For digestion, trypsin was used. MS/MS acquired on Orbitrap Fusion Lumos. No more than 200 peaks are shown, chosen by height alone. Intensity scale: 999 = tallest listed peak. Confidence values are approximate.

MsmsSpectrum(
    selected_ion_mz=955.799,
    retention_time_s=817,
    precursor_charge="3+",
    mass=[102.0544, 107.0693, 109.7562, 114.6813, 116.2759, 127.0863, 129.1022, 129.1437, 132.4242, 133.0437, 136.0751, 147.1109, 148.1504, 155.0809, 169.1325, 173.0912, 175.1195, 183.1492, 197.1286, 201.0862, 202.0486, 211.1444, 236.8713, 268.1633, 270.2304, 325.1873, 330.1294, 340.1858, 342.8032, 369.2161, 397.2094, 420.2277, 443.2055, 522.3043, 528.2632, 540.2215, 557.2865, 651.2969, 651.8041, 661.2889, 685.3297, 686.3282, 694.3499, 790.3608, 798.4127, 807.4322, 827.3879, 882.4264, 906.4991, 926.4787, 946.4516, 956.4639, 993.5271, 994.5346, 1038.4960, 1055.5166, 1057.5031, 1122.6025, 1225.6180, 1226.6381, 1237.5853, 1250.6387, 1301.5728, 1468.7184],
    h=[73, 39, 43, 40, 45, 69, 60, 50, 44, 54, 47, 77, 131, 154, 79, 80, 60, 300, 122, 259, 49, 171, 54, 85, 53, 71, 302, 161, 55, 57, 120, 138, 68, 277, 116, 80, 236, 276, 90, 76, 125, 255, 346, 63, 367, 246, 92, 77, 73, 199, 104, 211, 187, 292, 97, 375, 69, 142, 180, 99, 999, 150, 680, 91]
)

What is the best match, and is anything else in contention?
VPLNTC[Carbamidomethyl]LQELGPLEPEEM[Oxidation]IEHC[Carbamidomethyl]LK (prob. 0.95)

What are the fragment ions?
102.05	E immonium
129.10	y1-H2O+
133.04	C(cam) immonium
147.11	y1+
169.13	a2+
197.13	b2+
268.16	int(LGP)
325.19	int(PLN)
340.19	int(PLE)
397.21	int(ELGP)
420.23	y3+
540.22	int(IEHC[Carbamidomethyl])
557.29	y4+
651.30	y10++
651.80	y10++ isotope
685.33	b6+
686.33	y5+
798.41	b7+
926.48	b8+
946.45	y7+
1038.50	b9-NH3+
1055.52	b9+
1225.62	b11+
1237.59	y10-CH4SO+
1301.57	y10+

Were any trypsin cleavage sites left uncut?
No.

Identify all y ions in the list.
y1, y3, y4, y5, y7 and y10.

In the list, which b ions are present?
b2, b6, b7, b8, b9 and b11.